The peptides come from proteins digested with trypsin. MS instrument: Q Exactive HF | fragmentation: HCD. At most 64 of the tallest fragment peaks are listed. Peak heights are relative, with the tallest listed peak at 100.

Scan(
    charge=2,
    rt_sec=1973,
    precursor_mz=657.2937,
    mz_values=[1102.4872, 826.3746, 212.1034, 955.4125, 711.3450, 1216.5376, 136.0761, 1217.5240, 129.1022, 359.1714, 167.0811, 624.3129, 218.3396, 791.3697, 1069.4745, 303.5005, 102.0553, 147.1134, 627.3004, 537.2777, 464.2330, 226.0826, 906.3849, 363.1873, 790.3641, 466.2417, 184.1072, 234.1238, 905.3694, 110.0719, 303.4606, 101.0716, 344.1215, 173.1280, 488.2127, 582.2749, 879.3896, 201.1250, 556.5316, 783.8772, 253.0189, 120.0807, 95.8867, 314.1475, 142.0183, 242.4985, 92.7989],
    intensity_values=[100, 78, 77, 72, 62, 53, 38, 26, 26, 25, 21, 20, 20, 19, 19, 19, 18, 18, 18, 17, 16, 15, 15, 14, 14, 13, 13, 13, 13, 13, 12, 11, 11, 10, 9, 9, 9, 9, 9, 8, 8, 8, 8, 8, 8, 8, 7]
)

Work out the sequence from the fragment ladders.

The neutral mass of the precursor (m/z 657.2937, 2+) is 1312.573 Da.

y series, C-terminal residue first, counted from water plus a proton (19.018):
y ion 466.2417: +447.2239 = residues not identified by this step
y ion 537.2777: +71.0360 = A
y ion 624.3129: +87.0352 = S
y ion 711.3450: +87.0321 = S
y ion 826.3746: +115.0296 = D
y ion 955.4125: +129.0379 = E
y ion 1102.4872: +147.0747 = F
y ion 1216.5376: +114.0504 = N
What is left from the last y ion to MH+: 97.04 = P

The b series goes from the N-terminus, and its starting value is a proton (1.007):
b2 212.1034: +211.0961 = a gap that fits N + P (order open)
b3 359.1714: +147.0680 = F
b4 488.2127: +129.0413 = E

Putting the steps together: PNFEDSSA[447.2239]. This is not a full sequence.

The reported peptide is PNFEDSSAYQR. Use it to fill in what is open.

The gap of 447.2239 is YQR, calculated 447.223.
Peptide mass: 1312.568 Da (calculated).

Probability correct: 0.99
Matched peaks: 101.0716 -> immonium Q; 102.0553 -> immonium E; 120.0807 -> immonium F; 136.0761 -> immonium Y; 184.1072 -> a2; 212.1034 -> b2; 359.1714 -> b3; 466.2417 -> y3; 488.2127 -> b4; 537.2777 -> y4; 624.3129 -> y5; 711.3450 -> y6; 826.3746 -> y7; 955.4125 -> y8; 1102.4872 -> y9; 1216.5376 -> y10